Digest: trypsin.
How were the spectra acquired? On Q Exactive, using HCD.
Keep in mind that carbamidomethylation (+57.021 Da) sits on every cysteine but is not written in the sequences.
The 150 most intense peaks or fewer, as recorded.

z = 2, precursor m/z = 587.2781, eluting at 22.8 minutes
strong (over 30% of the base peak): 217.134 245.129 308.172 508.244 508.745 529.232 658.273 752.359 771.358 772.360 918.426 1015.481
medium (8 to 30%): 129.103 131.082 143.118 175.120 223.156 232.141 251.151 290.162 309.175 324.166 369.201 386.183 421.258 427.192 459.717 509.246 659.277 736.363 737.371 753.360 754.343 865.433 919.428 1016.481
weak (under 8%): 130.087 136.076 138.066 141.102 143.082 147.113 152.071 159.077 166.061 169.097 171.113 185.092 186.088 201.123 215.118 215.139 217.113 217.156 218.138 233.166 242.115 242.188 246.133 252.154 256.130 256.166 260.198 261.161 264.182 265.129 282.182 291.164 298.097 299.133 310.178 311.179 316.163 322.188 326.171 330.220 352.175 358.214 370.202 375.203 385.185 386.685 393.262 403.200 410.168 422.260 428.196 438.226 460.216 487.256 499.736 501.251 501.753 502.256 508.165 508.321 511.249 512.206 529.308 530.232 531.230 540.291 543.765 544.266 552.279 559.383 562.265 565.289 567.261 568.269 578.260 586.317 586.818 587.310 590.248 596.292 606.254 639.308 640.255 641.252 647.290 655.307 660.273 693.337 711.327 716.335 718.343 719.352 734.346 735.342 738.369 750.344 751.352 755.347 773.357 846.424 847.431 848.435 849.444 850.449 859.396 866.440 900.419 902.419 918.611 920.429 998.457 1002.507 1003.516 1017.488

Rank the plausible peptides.
1. SAPFIECHGR [very high, 99%]

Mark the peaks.
175.120 is y1 | 232.141 is y2 | 369.201 is y3 | 529.232 is y4 | 658.273 is y5 | 771.358 is y6 | 386.183 is y6^2 | 918.426 is y7 | 459.717 is y7^2 | 1015.481 is y8 | 508.244 is y8^2 | 543.765 is y9^2 | 159.077 is b2 | 256.130 is b3 | 403.200 is b4 | 215.118 is y2-NH3 | 352.175 is y3-NH3 | 512.206 is y4-NH3 | 900.419 is y7-H2O | 998.457 is y8-NH3 | 499.736 is y8-NH3^2 | 385.185 is b4-H2O | 131.082 is a2 | 375.203 is a4 | 141.102 is int AP-CO | 169.097 is int AP | 217.134 is int PF-CO | 233.166 is int FI-CO | 245.129 is int PF | 261.161 is int FI | 298.097 is int CH | 358.214 is int PFI | 487.256 is int PFIE | 647.290 is int PFIEC | 218.138 is int PF-CO+i | 246.133 is int PF+i | 370.202 is y3+i | 386.685 is y6^2+i | 460.216 is y7^2+i | 508.745 is y8^2+i | 509.246 is y8^2+2i | 530.232 is y4+i | 544.266 is y9^2+i | 659.277 is y5+i | 772.360 is y6+i | 773.357 is y6+2i | 919.428 is y7+i | 920.429 is y7+2i | 1016.481 is y8+i | 1017.488 is y8+2i

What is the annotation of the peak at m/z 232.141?
The m/z 232.141 peak is y2, meaning the last 2 residues (GR), charge 1+.